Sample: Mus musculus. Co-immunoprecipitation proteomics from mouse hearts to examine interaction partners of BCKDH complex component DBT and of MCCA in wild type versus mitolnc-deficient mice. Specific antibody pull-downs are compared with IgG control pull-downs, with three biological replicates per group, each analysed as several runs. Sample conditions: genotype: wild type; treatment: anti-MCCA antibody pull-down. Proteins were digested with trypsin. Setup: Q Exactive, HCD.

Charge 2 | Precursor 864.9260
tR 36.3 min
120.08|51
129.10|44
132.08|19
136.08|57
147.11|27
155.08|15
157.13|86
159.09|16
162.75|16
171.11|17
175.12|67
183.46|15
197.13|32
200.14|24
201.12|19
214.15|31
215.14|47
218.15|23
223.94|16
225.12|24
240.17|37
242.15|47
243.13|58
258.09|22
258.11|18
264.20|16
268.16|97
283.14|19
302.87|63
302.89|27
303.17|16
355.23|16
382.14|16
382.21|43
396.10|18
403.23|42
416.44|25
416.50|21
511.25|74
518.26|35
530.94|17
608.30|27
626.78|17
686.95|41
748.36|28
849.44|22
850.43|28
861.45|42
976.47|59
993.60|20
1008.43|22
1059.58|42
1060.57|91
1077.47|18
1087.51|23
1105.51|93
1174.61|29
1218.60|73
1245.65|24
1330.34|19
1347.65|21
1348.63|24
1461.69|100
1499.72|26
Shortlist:
  [Delta:H(2)C(2)]-LQNEIEDLMVDVER, probability 0.90
Modifications: an acetaldehyde adduct on the N-terminus
Monoisotopic mass: 1727.8400 Da
Precursor mass error: -1.5 ppm
Matched intensity: 37%
Backbone bonds with an ion: 10 of 13
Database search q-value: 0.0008
Residues the ladder does not order: L1-Q2, M9-V10, V12-E13
Annotated peaks: y(1) (175.12); a(2) (240.17); b(2) (268.16); b(3) (382.21); y(3) (403.23); b(4) (511.25); y(4) (518.26); y(6) (748.36); y(7) (861.45); y(8) (976.47); y(9)-18 (1087.51); y(9) (1105.51); y(10) (1218.60); y(11) (1347.65); y(12) (1461.69)